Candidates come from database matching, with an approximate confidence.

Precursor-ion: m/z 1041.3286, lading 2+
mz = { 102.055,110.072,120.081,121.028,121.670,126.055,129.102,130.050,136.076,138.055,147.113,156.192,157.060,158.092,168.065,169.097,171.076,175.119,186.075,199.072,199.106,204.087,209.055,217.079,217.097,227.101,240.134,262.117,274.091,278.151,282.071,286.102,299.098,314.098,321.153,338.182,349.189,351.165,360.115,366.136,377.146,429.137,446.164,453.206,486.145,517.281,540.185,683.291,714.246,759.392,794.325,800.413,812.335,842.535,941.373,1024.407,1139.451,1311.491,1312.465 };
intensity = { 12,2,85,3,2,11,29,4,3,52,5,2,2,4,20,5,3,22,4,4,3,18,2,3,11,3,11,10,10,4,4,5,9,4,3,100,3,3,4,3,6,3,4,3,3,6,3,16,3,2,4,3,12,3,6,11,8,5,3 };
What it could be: {"FNDS(ph)EGDDT(ph)EETEDYR": "99%"}
Modified residues: phosphorylation on S4 and phosphorylation on T9; Calculated mass: 2080.6460 Da; Share of listed intensity explained: 53%; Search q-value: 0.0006; Species: Homo sapiens
Peaks accounted for: imm E = 102.055 | imm F = 120.081 | imm Y = 136.076 | y_1-17 = 158.092 | y_1 = 175.119 | b_2 = 262.117 | y_2-17 = 321.153 | y_2 = 338.182 | b_3-17 = 360.115 | b_3 = 377.146 | b_4-98 = 446.164 | y_3 = 453.206 | y_5 = 683.291 | y_6-18 = 794.325 | y_6 = 812.335 | y_7 = 941.373 | y_8-98 = 1024.407 | y_9-98 = 1139.451 | y_11-98 = 1311.491

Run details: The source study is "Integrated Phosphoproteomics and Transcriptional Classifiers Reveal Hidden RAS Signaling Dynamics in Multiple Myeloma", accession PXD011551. Derived from Homo sapiens. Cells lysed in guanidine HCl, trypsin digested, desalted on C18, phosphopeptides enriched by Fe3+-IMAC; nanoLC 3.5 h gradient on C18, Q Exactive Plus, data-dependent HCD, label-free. Experimental condition: health: multiple myeloma; strain: MM.1S; extract: phosphopeptide enrichment (Fe3+-IMAC). The digesting enzyme was trypsin. Acquisition: HCD on Q Exactive Plus.